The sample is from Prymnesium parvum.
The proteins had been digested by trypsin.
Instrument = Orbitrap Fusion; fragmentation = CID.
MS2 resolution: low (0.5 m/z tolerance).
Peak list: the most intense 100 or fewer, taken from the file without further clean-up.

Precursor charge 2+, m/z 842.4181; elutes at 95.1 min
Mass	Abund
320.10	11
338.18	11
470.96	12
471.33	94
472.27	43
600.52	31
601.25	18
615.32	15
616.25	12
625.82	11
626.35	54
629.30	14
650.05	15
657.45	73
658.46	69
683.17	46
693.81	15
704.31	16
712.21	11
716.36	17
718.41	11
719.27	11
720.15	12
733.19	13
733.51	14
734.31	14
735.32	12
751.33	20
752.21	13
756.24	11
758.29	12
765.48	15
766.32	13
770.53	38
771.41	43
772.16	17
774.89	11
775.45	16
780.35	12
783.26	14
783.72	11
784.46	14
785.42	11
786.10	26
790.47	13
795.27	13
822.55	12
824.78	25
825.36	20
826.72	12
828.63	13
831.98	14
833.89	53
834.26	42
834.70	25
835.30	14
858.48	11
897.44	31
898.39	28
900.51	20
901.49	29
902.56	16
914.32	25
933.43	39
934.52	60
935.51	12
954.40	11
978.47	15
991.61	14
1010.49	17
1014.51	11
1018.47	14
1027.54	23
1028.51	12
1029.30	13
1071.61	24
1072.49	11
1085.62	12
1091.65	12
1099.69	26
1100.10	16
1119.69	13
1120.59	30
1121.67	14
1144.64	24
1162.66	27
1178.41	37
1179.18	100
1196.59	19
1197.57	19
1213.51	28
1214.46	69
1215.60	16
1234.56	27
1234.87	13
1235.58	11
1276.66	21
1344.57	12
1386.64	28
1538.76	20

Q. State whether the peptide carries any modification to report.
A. Negative.

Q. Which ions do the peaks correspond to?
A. 320.10 = b3-H2O | 338.18 = b3 | 471.33 = y4 | 600.52 = y5 | 657.45 = y6 | 733.51 = b6-H2O | 734.31 = b6-NH3 | 751.33 = b6 | 752.21 = b6 13C | 770.53 = y7 | 833.89 = p-H2O^2 | 897.44 = b7-NH3 | 914.32 = b7 | 933.43 = y8 | 1010.49 = b8-NH3 | 1027.54 = b8 | 1028.51 = b8 13C | 1119.69 = y9 | 1196.59 = b10-NH3 | 1213.51 = b10

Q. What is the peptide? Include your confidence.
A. SSYINWYIGEPVQK (99%)

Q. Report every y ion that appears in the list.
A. y4, y5, y6, y7, y8 and y9.

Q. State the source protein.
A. G domain-containing protein (AB1Y20_010042, A0AB34K2K5), residues 92 to 105.

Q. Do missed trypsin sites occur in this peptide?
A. None were missed.